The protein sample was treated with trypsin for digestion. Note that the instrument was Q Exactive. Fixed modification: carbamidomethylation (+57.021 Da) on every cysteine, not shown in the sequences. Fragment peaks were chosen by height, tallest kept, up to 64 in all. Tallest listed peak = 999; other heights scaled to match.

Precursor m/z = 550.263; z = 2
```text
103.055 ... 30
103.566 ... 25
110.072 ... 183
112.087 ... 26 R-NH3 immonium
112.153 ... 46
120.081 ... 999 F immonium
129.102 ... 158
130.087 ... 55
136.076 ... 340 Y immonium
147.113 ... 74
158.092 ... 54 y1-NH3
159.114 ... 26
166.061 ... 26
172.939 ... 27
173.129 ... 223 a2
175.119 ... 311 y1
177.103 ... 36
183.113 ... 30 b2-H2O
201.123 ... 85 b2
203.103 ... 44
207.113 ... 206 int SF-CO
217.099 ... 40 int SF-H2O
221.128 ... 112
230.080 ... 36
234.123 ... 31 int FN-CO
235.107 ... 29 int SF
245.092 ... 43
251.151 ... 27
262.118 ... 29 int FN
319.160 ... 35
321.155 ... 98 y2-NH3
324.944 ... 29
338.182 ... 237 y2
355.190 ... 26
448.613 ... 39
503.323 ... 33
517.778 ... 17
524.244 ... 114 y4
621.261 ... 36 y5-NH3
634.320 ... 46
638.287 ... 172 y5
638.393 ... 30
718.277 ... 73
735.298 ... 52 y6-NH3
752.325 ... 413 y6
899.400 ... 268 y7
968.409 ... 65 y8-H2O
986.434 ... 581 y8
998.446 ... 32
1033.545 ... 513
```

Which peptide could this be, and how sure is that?
ISFNNGEYR - 0.99

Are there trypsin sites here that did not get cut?
No, none.

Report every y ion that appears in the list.
y1, y2, y4, y5, y6, y7 and y8.

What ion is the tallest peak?
m/z 120.081 corresponds to F immonium, i.e. the immonium ion of phenylalanine.

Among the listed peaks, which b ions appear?
b2.